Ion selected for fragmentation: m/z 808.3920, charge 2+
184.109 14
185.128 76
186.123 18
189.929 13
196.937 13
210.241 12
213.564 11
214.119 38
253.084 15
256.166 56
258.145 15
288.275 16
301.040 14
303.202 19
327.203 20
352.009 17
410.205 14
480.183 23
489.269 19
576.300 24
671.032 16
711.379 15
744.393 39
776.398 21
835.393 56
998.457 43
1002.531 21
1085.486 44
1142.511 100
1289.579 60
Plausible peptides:
#1 LAAAFGSYGW(ox)SGEGVK [likely]
Neutral mass: 1614.769 Da
Peak labels: [(185.13, "b2"), (214.12, "AAA internal"), (256.17, "b3"), (303.20, "y3"), (327.20, "b4"), (489.27, "y5"), (576.30, "y6"), (835.39, "y8"), (998.46, "y9"), (1085.49, "y10"), (1142.51, "y11"), (1289.58, "y12")]

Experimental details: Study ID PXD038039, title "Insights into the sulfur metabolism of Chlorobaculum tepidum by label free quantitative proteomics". The analysed material came from Chlorobaculum tepidum TLS. Sample details: material: whole cell lysate; time: 40 hours post incubation. Protease used: trypsin. Fragmentation used: HCD.